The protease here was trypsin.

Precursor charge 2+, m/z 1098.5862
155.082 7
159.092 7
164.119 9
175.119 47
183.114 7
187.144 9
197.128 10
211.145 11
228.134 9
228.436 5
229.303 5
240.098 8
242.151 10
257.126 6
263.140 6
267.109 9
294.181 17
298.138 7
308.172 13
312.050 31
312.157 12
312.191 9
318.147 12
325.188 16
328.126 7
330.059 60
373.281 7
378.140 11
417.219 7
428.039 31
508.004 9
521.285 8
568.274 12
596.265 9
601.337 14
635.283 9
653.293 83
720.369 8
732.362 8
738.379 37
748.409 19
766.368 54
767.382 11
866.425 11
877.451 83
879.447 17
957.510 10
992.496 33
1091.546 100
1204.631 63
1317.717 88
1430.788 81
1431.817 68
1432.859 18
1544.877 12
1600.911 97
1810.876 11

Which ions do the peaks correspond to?
  175.119 y1
  183.114 b2-H2O
  228.134 int VQ
  257.126 int QAG
  267.109 int EH
  308.172 int HGI
  312.157 b3-H2O
  521.285 y5
  568.274 a5
  596.265 b5
  635.283 b6-H2O
  653.293 b6
  738.379 a7
  748.409 y7
  766.368 b7
  877.451 y8
  879.447 b8
  992.496 y9
  1091.546 y10
  1204.631 y11
  1317.717 y12
  1430.788 y13
  1600.911 y15

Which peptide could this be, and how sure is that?
1. VTEEHGILLIVDEVQAGFAR [99%]

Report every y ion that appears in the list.
y1, y5, y7, y8, y9, y10, y11, y12, y13 and y15.

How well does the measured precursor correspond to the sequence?
Referenced to the computed m/z of 1098.5866, the error is -0.4 ppm.

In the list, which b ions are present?
b5, b6, b7 and b8.

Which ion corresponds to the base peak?
Ion: y10. m/z: 1091.546. Corresponds to the last 10 residues (VDEVQAGFAR), charge 1+.